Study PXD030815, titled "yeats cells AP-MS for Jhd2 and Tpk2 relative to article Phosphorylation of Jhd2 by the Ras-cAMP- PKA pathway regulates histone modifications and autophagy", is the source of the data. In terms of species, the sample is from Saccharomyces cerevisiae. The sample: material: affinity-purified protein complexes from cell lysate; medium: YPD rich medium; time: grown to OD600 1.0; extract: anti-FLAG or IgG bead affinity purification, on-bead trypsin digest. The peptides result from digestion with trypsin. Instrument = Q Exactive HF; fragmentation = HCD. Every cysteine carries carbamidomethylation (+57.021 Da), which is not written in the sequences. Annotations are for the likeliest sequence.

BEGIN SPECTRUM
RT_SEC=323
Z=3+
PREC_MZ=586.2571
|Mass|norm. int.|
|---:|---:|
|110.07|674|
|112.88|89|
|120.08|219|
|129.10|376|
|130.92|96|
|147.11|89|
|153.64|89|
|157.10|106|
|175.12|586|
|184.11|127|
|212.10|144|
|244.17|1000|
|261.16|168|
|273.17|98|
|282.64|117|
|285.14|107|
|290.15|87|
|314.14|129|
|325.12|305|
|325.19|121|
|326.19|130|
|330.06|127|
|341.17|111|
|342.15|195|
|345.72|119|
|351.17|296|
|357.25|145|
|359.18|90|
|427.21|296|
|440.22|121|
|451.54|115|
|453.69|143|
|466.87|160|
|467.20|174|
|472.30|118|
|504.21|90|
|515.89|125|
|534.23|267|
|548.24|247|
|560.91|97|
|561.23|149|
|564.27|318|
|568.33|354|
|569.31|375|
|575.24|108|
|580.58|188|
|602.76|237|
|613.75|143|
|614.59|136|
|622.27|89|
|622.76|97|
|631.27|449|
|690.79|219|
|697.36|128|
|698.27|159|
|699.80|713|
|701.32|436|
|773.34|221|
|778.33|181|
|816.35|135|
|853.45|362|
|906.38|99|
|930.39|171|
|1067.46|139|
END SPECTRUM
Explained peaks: 175.12 y1 +R, 290.15 y2 +D, 427.21 y3 +H, 564.27 y4 +H, 282.64 y4++, 701.32 y5 +H, 351.17 y5++, 816.35 y6 +D, 930.39 y7 +N, 1067.46 y8 +H, 534.23 y8++, 602.76 y9++ +H, 631.27 y10++ +G, 699.80 y11++ +H, 466.87 y11+++, 773.34 y12++ +F, 515.89 y12+++, 548.24 y13+++ +P, 212.10 b2 +NP, 359.18 b3 +F, 622.27 y10-H2O++, 622.76 y10-NH3++, 690.79 y11-H2O++, 342.15 b3-NH3, 184.11 a2, 580.58 parent-NH3+++, 285.14 internal FH, 110.07 Imm-H, 120.08 Imm-F, 467.20 y11+++ isotope
Best hit: NPFHGHHNDHHHDR
Estimated confidence: 99%
PTMs: none
Cleavages seen: 13 of 13
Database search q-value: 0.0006
Order taken from the database: none